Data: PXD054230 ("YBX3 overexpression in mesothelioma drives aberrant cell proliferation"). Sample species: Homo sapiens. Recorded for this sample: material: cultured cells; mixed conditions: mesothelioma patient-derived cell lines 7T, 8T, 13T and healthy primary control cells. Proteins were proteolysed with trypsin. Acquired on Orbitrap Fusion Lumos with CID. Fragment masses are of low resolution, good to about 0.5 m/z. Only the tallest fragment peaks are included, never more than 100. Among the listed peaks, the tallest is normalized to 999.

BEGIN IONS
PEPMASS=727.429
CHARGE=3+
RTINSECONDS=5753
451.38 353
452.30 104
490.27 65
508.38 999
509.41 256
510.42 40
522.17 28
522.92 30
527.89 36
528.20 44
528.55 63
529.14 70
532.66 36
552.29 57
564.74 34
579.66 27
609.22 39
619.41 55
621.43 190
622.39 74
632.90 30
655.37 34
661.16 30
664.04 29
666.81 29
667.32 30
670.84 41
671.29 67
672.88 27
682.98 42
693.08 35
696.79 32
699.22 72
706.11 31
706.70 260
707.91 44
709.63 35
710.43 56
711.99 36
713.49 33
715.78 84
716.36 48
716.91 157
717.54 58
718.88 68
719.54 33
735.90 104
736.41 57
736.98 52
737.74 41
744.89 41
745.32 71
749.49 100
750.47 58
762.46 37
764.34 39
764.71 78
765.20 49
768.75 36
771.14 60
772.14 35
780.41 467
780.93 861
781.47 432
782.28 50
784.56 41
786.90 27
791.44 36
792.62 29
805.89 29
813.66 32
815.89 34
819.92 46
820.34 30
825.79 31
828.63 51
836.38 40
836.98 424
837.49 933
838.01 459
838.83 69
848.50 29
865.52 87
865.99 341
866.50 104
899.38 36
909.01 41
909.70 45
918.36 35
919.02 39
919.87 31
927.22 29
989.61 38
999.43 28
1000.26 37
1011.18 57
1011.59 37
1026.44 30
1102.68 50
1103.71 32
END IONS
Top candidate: [+304.2071]-DISQLQIDLTGALGK[+304.2071] (99%)
Mods: a TMTpro tag on the N-terminus and a TMTpro tag on K15
Formula: C84[13C]14H168N20[15N]4O30
Monoisotopic mass: 2179.2709 Da
Bonds covered: 6 of 14
Organism: Homo sapiens
Precursor neutral mass: 2179.265 Da
Matched peaks: 508.38 = y2, 780.41 = b12(2+), 836.98 = b13(2+), 451.38 = y1, 509.41 = y2+i, 621.43 = y3, 452.30 = y1+i, 735.90 = b11-H2O(2+), 749.49 = y5, 865.52 = b14(2+), 622.39 = y3+i, 750.47 = y5+i, 1102.68 = b7, 989.61 = b6, 1103.71 = b7+i